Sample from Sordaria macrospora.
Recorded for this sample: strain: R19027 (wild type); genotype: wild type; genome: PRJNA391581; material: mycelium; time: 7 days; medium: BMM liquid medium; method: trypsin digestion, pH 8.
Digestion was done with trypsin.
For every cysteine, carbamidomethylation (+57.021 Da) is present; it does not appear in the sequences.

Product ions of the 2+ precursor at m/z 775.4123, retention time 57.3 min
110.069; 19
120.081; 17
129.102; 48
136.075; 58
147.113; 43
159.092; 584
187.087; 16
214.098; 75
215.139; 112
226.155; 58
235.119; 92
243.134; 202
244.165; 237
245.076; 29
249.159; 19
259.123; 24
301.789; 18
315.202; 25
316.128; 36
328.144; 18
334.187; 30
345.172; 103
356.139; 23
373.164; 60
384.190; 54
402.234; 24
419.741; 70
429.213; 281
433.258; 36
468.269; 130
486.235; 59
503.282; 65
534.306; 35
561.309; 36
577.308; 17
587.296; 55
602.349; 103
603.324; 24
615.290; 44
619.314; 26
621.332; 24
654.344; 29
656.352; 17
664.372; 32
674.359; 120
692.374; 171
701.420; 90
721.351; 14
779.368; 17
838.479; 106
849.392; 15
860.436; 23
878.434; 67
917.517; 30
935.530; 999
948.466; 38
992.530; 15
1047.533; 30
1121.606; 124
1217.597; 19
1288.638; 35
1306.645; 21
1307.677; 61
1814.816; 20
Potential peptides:
* LEWWPHVVTSAPK (99%)
Monoisotopic mass: 1548.8089 Da | Bonds covered: 11 of 12 | From protein: Nuclear movement protein nudC (SMACR_05775, A0A8S8ZL94) | Location: 112-124 | Precursor neutral mass: 1548.810 Da | Order not fixed by the main ion series: L1-E2
Peaks accounted for: imm. H 110.069, y1-H2O 129.102, y1 147.113, imm. W 159.092, a2 215.139, y2-H2O 226.155, internal-PH 235.119, b2 243.134, y2 244.165, y3 315.202, internal-EW 316.128, internal-PHV 334.187, internal-WW-CO 345.172, internal-WW 373.164, y4 402.234, y8^2+ 419.741, b3 429.213, internal-PHVV 433.258, y9^2+ 468.269, y5 503.282, internal-PHVVT 534.306, y10^2+ 561.309, a4 587.296, y6 602.349, b4 615.290, internal-PHVVTS 621.332, y11^2+ 654.344, y7 701.420, y8 838.479, b6 849.392, y9-H2O 917.517, y9 935.530, b7 948.466, b8 1047.533, y10 1121.606, b10-H2O 1217.597, b11-H2O 1288.638, b11 1306.645, y11 1307.677